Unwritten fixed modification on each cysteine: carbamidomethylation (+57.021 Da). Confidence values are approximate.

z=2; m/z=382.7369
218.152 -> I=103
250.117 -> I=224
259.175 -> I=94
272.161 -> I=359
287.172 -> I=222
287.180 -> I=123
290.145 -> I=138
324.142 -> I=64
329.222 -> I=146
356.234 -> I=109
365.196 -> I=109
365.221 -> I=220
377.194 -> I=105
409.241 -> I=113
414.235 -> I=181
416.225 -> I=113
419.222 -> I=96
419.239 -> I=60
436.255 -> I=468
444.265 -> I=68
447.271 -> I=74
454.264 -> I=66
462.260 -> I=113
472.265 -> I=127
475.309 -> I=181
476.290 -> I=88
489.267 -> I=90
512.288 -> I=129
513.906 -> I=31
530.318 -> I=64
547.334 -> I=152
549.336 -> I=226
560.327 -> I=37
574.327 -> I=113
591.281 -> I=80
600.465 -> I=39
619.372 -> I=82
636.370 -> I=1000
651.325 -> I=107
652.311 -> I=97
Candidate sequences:
1. KSIAFAK: highly likely
PTMs: none; Formula: C36H61N9O9; Theoretical neutral mass: 763.4592 Da; Mass error: +0.0 ppm; Bond coverage: 5 of 6; Source protein: Large ribosomal subunit protein uL22 (rplV, A5FMZ5); Organism: Flavobacterium johnsoniae; Precursor neutral mass: 763.459 Da; Cleavage: one end was not made by the enzyme; Residues the ladder does not order: A6-K7
Assigned peaks: 218.152 is y2; 365.221 is y3; 436.255 is y4; 549.336 is y5; 636.370 is y6; 329.222 is b3; 547.334 is b5; 419.222 is y4-NH3; 272.161 is internal SIA

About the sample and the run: Organism: Flavobacterium johnsoniae. Sample conditions: medium: CYE medium. Proteolysis: trypsin. The measurements were made on timsTOF Pro.